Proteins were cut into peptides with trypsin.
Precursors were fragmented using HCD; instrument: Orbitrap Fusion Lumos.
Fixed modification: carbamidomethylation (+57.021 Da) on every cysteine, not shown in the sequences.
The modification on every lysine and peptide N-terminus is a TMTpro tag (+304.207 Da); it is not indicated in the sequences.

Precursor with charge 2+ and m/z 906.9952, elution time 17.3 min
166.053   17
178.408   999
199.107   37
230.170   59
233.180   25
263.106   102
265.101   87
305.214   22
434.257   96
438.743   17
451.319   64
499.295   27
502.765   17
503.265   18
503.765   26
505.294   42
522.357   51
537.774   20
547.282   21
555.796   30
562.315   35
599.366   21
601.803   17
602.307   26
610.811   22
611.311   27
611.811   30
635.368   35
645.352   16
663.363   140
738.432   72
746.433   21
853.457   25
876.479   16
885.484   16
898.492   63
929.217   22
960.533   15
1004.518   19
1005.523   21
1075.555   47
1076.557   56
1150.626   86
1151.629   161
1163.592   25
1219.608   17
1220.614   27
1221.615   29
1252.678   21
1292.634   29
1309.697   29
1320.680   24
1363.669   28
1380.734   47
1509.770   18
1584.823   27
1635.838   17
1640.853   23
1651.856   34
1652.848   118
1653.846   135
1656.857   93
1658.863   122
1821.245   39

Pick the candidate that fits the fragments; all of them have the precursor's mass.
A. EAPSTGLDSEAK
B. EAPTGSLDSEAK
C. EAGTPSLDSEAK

C. Compare the matched b and y ions: 8 for A, 9 for B and 11 for C.

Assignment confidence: confident, 99%
Assigned peaks:
663.363: b4
434.257: b1
1150.626: y8
738.432: y4
451.319: y1
1076.557: b8 iso1
522.357: y2
1075.555: b8
505.294: b2
562.315: b3
635.368: a4
853.457: y5
305.214: intact tag
645.352: b4-H2O
960.533: b7